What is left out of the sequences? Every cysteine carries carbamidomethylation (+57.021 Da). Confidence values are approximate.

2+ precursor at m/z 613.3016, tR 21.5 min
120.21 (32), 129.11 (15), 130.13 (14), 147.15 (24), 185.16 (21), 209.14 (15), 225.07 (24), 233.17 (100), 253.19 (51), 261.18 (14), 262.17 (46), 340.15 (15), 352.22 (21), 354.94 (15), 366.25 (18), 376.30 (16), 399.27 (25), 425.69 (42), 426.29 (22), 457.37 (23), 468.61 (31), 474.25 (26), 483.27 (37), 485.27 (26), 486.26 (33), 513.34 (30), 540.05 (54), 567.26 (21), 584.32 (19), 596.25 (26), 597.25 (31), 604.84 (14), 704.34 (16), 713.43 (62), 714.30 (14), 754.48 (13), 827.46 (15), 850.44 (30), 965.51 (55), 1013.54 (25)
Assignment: FLDHVQSHDK
Match probability: 99%
Other contenders: none found
Modifications: none; Formula: C54H80N16O17; Monoisotopic mass: 1224.5887 Da; Precursor mass error: -0.1 ppm; Cleavages seen: 8 of 9; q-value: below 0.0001; Taxon: Mycolicibacterium smegmatis; Residues the ladder does not order: V5-Q6
Ion assignments:
120.21 32 none
129.11 15 y1-H2O
130.13 14 none
147.15 24 y1
185.16 21 none
209.14 15 none
225.07 24 none
233.17 100 a2
253.19 51 none
261.18 14 b2
262.17 46 y2
340.15 15 none
352.22 21 none
354.94 15 none
366.25 18 none
376.30 16 b3
399.27 25 y3
425.69 42 y7^2
426.29 22 none
457.37 23 none
468.61 31 none
474.25 26 none
483.27 37 y8^2
485.27 26 a4
486.26 33 y4
513.34 30 b4
540.05 54 y9^2
567.26 21 none
584.32 19 a5
596.25 26 y5-H2O
597.25 31 none
604.84 14 none
704.34 16 none
713.43 62 y6
714.30 14 y6 13C
754.48 13 none
827.46 15 b7
850.44 30 y7
965.51 55 y8
1013.54 25 none

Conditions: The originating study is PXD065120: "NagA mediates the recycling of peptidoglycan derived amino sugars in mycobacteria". Source species: Mycolicibacterium smegmatis. Recorded for this sample: material: whole cells; medium: Middlebrook 7H9; time: mid-exponential phase (OD600 0.8); genotype: wild type. Peptides were generated by digestion with trypsin. Instrument: Orbitrap Fusion. Fragment tolerance: 0.5 m/z.